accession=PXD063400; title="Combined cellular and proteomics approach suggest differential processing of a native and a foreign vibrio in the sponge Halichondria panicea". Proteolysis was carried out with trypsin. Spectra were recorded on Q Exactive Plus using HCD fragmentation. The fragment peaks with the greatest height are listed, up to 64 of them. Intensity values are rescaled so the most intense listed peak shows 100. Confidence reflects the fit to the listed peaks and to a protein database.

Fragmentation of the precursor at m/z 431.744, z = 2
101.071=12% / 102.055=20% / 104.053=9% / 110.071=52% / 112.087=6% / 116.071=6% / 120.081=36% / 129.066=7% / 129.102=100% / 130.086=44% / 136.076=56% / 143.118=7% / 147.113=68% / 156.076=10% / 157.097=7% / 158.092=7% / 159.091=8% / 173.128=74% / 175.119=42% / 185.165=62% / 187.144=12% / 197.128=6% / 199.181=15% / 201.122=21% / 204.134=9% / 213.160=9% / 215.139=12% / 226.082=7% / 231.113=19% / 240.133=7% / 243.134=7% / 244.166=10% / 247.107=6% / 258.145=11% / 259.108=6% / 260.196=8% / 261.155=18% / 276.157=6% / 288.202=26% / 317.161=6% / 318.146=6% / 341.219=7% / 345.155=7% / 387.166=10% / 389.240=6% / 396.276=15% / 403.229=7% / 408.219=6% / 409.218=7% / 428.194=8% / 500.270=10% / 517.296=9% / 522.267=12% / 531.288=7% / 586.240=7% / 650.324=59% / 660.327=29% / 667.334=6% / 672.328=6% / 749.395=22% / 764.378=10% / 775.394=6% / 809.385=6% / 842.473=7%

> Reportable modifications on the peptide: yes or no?
No, none to report.

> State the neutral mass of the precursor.
Applying (m/z − 1.00728) × 2 yields 861.473 Da.

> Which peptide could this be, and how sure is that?
LVGAGGFGGK, confident

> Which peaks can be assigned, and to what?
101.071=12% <?> / 102.055=20% <?> / 104.053=9% <?> / 110.071=52% <?> / 112.087=6% <?> / 116.071=6% <?> / 120.081=36% <immonium F> / 129.066=7% <?> / 129.102=100% <y1-H2O> / 130.086=44% <y1-NH3> / 136.076=56% <?> / 143.118=7% <?> / 147.113=68% <y1> / 156.076=10% <?> / 157.097=7% <?> / 158.092=7% <?> / 159.091=8% <?> / 173.128=74% <?> / 175.119=42% <?> / 185.165=62% <a2> / 187.144=12% <?> / 197.128=6% <?> / 199.181=15% <?> / 201.122=21% <?> / 204.134=9% <y2> / 213.160=9% <b2> / 215.139=12% <?> / 226.082=7% <?> / 231.113=19% <?> / 240.133=7% <?> / 243.134=7% <?> / 244.166=10% <?> / 247.107=6% <?> / 258.145=11% <?> / 259.108=6% <?> / 260.196=8% <?> / 261.155=18% <y3> / 276.157=6% <?> / 288.202=26% <?> / 317.161=6% <?> / 318.146=6% <?> / 341.219=7% <b4> / 345.155=7% <?> / 387.166=10% <?> / 389.240=6% <?> / 396.276=15% <?> / 403.229=7% <?> / 408.219=6% <?> / 409.218=7% <?> / 428.194=8% <?> / 500.270=10% <?> / 517.296=9% <?> / 522.267=12% <y6> / 531.288=7% <?> / 586.240=7% <?> / 650.324=59% <y8> / 660.327=29% <?> / 667.334=6% <?> / 672.328=6% <?> / 749.395=22% <y9> / 764.378=10% <?> / 775.394=6% <?> / 809.385=6% <?> / 842.473=7% <?>

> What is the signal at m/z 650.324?
What appears at m/z 650.324 is y8, namely the last 8 residues (GAGGFGGK), charge 1+.

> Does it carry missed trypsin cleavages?
Missed sites: 0.